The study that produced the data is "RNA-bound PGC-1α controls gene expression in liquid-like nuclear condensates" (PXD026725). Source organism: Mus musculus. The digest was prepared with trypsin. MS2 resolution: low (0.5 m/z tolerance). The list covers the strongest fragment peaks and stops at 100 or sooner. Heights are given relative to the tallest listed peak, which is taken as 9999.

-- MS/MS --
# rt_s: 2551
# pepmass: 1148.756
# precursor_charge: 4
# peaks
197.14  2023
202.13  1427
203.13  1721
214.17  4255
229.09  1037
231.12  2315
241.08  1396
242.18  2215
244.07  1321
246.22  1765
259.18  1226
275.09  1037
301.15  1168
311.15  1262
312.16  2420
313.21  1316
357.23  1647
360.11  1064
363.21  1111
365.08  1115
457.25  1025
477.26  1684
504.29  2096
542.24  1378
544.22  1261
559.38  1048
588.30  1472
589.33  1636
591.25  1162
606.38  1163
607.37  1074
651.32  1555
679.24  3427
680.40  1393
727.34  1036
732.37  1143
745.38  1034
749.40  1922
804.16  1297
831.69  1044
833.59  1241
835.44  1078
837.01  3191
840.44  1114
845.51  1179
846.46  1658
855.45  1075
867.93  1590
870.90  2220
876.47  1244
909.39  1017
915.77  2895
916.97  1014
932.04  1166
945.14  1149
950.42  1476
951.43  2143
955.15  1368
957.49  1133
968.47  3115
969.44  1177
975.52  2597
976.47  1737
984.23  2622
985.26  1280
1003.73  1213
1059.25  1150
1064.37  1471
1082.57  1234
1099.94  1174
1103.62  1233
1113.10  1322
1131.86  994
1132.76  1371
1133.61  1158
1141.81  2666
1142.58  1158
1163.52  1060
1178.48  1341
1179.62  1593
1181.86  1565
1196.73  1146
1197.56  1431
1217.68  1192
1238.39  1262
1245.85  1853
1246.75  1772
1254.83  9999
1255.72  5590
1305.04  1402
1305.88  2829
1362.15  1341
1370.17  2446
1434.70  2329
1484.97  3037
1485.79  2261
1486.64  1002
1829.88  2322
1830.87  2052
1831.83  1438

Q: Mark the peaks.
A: {"246.22": "y2+ +VK", "504.29": "y4+ +EE", "732.37": "y6+ +EV", "846.46": "y7+ +N", "975.52": "y8+ +E", "1103.62": "y9+ +K", "1217.68": "y10+ +N", "1829.88": "y16+", "1113.10": "y19++ +EEH", "1141.81": "y20++ +G", "1254.83": "y22++ +PE", "837.01": "y22+++", "1484.97": "y26++", "242.18": "b2+ +QI", "606.38": "b5+ +SYN", "968.47": "b8+ +C[Carbamidomethyl]SD", "357.23": "y3-H2O+", "957.49": "y8-H2O+", "311.15": "b3-H2O+", "312.16": "b3-NH3+", "588.30": "b5-H2O+", "589.33": "b5-NH3+", "950.42": "b8-H2O+", "1178.48": "b10-H2O+", "214.17": "a2+", "301.15": "a3+", "969.44": "b8+ iso1", "976.47": "y8+ iso1", "1830.87": "y16+ iso1"}

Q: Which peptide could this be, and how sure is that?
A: {"QISYNC[Carbamidomethyl]SDLDQSNVTEETPEGEEHPVADTENKENEVEEVK": "99%"}

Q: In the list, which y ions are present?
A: y2, y4, y6, y7, y8, y9, y10, y16, y19, y20, y22 and y26.